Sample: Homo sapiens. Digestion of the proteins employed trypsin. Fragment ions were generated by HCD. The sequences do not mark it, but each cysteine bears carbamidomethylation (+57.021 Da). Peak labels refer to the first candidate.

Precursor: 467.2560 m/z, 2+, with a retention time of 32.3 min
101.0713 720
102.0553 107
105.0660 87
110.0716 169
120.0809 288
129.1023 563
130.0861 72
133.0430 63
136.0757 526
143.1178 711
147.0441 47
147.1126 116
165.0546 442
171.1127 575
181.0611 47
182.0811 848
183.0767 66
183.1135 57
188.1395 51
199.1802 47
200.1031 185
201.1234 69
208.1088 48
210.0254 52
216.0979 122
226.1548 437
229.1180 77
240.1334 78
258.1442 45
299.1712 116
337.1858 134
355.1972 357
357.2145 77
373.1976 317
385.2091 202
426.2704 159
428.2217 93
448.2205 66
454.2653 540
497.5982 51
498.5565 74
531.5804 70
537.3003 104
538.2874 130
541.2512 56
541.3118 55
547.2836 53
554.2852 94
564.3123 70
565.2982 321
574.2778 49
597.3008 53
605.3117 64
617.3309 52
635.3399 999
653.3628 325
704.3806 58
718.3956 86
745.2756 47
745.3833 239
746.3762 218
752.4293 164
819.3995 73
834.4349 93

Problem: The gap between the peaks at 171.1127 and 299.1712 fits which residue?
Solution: The gap equals 128.0585 and corresponds to glutamine (Q), which has a residue mass of 128.0586.

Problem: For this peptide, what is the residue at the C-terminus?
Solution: Y = tyrosine.

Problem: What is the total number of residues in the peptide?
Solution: Peptide length = 8 residues.

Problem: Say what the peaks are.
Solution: y1+ +Y 182.0811; y4+ +KEV 538.2874; y5+ +P 635.3399; y7+ +AQ 834.4349; b2+ +VA 171.1127; b3+ +Q 299.1712; b6+ +PKE 653.3628; b7+ +V 752.4293; y5-H2O+ 617.3309; y6-H2O+ 745.3833; y6-NH3+ 746.3762; y6-H2O++ 373.1976; a2+ 143.1178; int(AQ) 200.1031; int(EV-CO) 201.1234; int(PK) 226.1548; int(EV) 229.1180; int(KE-H2O) 240.1334; int(KE) 258.1442; int(PKE-H2O) 337.1858; int(PKE) 355.1972; int(KEV) 357.2145; int(PKEV) 454.2653; imm. Q 101.0713; imm. E 102.0553; imm. Y 136.0757

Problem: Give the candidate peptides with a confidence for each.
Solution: VAQPKEVY, probability 99%

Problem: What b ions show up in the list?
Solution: b2, b3, b6 and b7.

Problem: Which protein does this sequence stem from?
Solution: Heterogeneous nuclear ribonucleoprotein D-like (HNRNPDL, O14979), residues 307 to 314 (shared; other genes: 1).

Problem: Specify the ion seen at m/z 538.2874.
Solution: m/z 538.2874: y4+, the last 4 residues (KEVY), charge 1+.